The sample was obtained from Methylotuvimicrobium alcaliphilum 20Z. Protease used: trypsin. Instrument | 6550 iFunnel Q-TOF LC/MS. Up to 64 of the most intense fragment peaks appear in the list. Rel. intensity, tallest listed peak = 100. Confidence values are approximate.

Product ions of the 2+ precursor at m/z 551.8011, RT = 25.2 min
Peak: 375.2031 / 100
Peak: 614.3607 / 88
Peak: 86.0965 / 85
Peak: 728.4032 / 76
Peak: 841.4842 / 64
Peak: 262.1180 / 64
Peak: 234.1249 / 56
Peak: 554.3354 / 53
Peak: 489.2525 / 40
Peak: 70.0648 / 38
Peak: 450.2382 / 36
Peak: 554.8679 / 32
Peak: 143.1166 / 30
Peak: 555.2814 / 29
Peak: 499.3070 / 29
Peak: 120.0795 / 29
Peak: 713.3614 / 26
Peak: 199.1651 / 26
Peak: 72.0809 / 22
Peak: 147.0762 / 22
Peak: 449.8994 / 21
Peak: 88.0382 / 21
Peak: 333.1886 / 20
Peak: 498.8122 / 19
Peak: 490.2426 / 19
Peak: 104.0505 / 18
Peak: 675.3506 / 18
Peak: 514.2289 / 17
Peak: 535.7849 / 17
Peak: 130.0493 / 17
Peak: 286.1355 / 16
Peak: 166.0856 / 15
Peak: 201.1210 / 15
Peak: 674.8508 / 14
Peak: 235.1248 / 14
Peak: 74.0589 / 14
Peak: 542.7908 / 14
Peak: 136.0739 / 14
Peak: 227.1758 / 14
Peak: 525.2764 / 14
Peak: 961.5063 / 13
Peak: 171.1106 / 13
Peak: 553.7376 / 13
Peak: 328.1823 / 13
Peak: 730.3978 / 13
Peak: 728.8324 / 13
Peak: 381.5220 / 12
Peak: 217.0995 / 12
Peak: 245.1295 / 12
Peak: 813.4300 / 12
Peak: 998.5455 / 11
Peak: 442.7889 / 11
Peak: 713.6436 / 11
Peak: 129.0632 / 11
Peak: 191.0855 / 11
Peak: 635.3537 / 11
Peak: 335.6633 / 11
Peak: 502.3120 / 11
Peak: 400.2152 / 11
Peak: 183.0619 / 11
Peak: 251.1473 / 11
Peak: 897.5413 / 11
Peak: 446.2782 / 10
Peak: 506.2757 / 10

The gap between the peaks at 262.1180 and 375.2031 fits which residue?
Between the peaks lies a gap of 113.0851, matching leucine or isoleucine (L/I), for which the residue mass is 113.0841.

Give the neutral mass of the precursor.
First m/z − 1.00728, then × 2: 1101.588 Da.

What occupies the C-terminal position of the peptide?
The residue is arginine (R).

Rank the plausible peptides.
NFLNPALTGR - 99%

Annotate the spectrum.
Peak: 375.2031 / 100 b(3)
Peak: 614.3607 / 88 y(6)
Peak: 86.0965 / 85 immonium L/I
Peak: 728.4032 / 76 y(7)
Peak: 841.4842 / 64 y(8)
Peak: 262.1180 / 64 b(2)
Peak: 234.1249 / 56 a(2)
Peak: 554.3354 / 53 n/a
Peak: 489.2525 / 40 b(4)
Peak: 70.0648 / 38 immonium P
Peak: 450.2382 / 36 n/a
Peak: 554.8679 / 32 n/a
Peak: 143.1166 / 30 n/a
Peak: 555.2814 / 29 n/a
Peak: 499.3070 / 29 n/a
Peak: 120.0795 / 29 immonium F
Peak: 713.3614 / 26 n/a
Peak: 199.1651 / 26 n/a
Peak: 72.0809 / 22 n/a
Peak: 147.0762 / 22 n/a
Peak: 449.8994 / 21 n/a
Peak: 88.0382 / 21 n/a
Peak: 333.1886 / 20 y(3)
Peak: 498.8122 / 19 n/a
Peak: 490.2426 / 19 n/a
Peak: 104.0505 / 18 n/a
Peak: 675.3506 / 18 n/a
Peak: 514.2289 / 17 n/a
Peak: 535.7849 / 17 n/a
Peak: 130.0493 / 17 n/a
Peak: 286.1355 / 16 n/a
Peak: 166.0856 / 15 n/a
Peak: 201.1210 / 15 n/a
Peak: 674.8508 / 14 n/a
Peak: 235.1248 / 14 n/a
Peak: 74.0589 / 14 immonium T
Peak: 542.7908 / 14 precursor-H2O++
Peak: 136.0739 / 14 n/a
Peak: 227.1758 / 14 n/a
Peak: 525.2764 / 14 n/a
Peak: 961.5063 / 13 n/a
Peak: 171.1106 / 13 n/a
Peak: 553.7376 / 13 n/a
Peak: 328.1823 / 13 n/a
Peak: 730.3978 / 13 n/a
Peak: 728.8324 / 13 n/a
Peak: 381.5220 / 12 n/a
Peak: 217.0995 / 12 n/a
Peak: 245.1295 / 12 n/a
Peak: 813.4300 / 12 n/a
Peak: 998.5455 / 11 n/a
Peak: 442.7889 / 11 n/a
Peak: 713.6436 / 11 n/a
Peak: 129.0632 / 11 n/a
Peak: 191.0855 / 11 n/a
Peak: 635.3537 / 11 n/a
Peak: 335.6633 / 11 n/a
Peak: 502.3120 / 11 n/a
Peak: 400.2152 / 11 n/a
Peak: 183.0619 / 11 n/a
Peak: 251.1473 / 11 n/a
Peak: 897.5413 / 11 n/a
Peak: 446.2782 / 10 y(4)
Peak: 506.2757 / 10 n/a

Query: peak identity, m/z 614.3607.
The ion at m/z 614.3607 is y(6), corresponding to the last 6 residues (PALTGR), charge 1+.

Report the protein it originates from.
Na(+)-translocating NADH-quinone reductase subunit B (nqrB, G4STG2), residues 191 to 200.

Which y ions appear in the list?
y3, y4, y6, y7 and y8.

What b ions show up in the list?
b2, b3 and b4.